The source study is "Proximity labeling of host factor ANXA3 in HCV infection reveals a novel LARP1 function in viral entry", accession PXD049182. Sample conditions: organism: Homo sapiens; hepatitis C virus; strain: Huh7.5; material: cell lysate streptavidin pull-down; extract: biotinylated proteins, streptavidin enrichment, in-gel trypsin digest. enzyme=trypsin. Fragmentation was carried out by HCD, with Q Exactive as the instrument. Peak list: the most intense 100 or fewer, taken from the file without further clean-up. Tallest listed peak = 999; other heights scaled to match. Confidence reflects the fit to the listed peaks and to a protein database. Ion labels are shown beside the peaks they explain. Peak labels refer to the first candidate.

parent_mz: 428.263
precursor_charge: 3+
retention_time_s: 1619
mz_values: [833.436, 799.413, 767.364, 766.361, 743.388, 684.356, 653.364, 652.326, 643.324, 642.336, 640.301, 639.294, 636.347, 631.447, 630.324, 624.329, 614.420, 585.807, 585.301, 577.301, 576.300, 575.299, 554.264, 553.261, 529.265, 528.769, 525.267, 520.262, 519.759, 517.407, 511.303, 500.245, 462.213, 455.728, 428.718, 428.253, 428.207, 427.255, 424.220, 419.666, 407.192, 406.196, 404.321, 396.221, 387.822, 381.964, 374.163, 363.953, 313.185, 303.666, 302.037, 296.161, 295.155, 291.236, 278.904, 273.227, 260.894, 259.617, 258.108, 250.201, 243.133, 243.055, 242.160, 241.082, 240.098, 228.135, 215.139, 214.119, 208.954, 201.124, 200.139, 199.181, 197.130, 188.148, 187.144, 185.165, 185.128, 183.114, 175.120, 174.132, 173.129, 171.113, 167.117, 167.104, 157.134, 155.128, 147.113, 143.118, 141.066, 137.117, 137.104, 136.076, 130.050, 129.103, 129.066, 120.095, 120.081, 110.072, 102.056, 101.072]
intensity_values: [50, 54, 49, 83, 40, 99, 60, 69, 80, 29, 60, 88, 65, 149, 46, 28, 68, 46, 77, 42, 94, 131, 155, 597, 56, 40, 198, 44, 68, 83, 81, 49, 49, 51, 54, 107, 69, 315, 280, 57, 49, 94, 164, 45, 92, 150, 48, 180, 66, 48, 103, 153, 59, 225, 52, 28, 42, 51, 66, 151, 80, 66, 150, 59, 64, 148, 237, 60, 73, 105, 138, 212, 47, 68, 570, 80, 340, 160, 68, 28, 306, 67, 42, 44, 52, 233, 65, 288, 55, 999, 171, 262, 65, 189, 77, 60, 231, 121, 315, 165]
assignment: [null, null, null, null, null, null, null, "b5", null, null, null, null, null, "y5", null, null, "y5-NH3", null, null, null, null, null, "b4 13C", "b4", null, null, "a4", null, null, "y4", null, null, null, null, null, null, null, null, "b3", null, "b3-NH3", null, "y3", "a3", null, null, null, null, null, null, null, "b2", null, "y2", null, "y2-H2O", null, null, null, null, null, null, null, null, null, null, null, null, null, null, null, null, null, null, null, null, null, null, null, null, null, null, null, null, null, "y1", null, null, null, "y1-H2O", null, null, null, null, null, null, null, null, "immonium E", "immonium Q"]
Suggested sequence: R(+10)EQEVNILK(+8)K(+8) (confidence 0.99)
PTMs: a heavy SILAC label on R1, a heavy SILAC label on K9 and a heavy SILAC label on K10
Theoretical neutral mass: 1281.7615 Da
Intensity explained: 32%
From protein: Myosin-9 (MYH9, P35579)
Protein positions: 1165-1174
Observed mass: 1281.767 Da
Residues whose order the peaks leave open: R1-E2